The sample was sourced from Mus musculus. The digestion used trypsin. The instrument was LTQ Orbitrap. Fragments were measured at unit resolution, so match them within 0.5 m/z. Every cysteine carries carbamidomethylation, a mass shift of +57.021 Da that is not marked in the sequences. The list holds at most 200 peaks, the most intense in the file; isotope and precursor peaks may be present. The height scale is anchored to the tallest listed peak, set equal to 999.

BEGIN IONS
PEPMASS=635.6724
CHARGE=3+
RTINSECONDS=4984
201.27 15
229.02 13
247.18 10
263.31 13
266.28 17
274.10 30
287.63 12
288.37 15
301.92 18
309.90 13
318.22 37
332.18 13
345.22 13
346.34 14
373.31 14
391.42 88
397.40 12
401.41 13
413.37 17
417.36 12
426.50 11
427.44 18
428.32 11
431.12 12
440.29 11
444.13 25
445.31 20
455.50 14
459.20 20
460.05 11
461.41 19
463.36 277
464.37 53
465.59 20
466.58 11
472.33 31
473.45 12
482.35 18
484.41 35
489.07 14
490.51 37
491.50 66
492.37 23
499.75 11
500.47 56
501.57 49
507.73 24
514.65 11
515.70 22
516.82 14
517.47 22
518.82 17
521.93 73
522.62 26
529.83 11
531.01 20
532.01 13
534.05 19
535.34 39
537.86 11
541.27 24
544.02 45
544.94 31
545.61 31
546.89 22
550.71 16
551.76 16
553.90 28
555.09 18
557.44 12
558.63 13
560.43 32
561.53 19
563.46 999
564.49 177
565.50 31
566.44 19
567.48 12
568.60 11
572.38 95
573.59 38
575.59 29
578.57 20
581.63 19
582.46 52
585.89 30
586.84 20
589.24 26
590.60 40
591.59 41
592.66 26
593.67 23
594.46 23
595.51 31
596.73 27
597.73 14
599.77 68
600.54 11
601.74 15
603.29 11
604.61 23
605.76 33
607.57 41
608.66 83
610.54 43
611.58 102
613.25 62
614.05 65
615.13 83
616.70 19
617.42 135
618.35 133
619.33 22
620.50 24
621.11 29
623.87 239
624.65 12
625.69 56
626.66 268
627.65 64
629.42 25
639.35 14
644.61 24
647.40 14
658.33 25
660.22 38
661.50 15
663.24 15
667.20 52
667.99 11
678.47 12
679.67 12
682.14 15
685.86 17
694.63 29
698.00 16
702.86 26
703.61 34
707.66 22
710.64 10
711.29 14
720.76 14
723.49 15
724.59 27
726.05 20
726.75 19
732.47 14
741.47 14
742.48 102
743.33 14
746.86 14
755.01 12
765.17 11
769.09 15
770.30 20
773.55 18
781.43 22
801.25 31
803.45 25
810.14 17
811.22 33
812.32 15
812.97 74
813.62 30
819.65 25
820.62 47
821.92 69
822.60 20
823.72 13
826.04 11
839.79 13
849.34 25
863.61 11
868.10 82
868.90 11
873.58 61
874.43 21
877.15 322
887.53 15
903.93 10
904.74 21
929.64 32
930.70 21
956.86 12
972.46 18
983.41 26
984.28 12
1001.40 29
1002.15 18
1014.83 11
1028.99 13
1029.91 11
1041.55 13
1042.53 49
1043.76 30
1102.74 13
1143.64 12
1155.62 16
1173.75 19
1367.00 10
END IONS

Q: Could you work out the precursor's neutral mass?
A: 1903.995 Da = 3 × (m/z − 1.00728).

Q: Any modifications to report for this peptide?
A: Yep: a heavy SILAC label on K3, oxidation on M15 and a heavy SILAC label on K17.

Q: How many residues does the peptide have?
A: The peptide has 17 residues.

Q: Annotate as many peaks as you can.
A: 500.47 (y4), 629.42 (y5 +E), 742.48 (y6 +L), 873.58 (y7 +M), 572.38 (b6), 803.45 (b8 +CA), 877.15 (b16^2), 868.10 (b16-H2O^2), 743.33 (y6 13C), 874.43 (y7 13C)

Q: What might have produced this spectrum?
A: AGK[+6.0201]PVICATQMLESM[+15.9949]IK[+6.0201], good, 90% / AGK[+6.0201]PVICATQM[+15.9949]LESMIK[+6.0201], speculative, 10%

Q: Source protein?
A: Pyruvate kinase PKM (Pkm, P52480), residues 320 to 336.

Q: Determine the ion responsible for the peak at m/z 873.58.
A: At m/z 873.58 the ion is y7, which denotes the last 7 residues (MLESMIK), charge 1+.